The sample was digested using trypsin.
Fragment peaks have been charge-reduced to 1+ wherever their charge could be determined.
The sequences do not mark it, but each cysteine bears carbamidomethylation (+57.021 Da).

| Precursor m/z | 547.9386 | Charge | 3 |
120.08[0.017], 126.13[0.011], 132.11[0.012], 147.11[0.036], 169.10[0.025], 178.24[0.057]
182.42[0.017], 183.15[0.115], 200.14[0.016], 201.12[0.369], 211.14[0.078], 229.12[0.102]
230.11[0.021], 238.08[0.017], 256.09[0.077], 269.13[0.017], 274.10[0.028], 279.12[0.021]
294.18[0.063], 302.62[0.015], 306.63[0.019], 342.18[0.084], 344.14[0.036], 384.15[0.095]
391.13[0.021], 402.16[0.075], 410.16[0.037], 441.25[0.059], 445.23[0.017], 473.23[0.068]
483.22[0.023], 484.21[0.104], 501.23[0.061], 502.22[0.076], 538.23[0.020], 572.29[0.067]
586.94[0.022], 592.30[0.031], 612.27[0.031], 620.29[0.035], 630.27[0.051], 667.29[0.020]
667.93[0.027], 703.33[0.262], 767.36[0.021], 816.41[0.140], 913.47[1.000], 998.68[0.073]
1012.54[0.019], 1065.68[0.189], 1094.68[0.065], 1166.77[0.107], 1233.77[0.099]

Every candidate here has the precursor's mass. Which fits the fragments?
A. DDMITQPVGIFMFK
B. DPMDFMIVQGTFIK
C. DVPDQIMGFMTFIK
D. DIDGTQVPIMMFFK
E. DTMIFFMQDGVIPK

D. b and y ions matched: 3 for A, 1 for B, 1 for C, 12 for D and 1 for E.

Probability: 0.99
Ion assignments: 147.11 y1, 294.18 y2, 441.25 y3, 572.29 y4, 703.33 y5, 816.41 y6, 913.47 y7, 1012.54 y8, 229.12 b2, 344.14 b3, 502.22 b5, 630.27 b6, 484.21 b5-H2O, 612.27 b6-H2O, 201.12 a2, 183.15 int PI-CO, 211.14 int PI, 230.11 int TQ, 256.09 int DGT-H2O, 274.10 int DGT, 279.12 int MF, 342.18 int PIM, 402.16 int DGTQ, 410.16 int MMF, 473.23 int PIMM, 620.29 int PIMMF, 767.36 int PIMMFF, 120.08 F immonium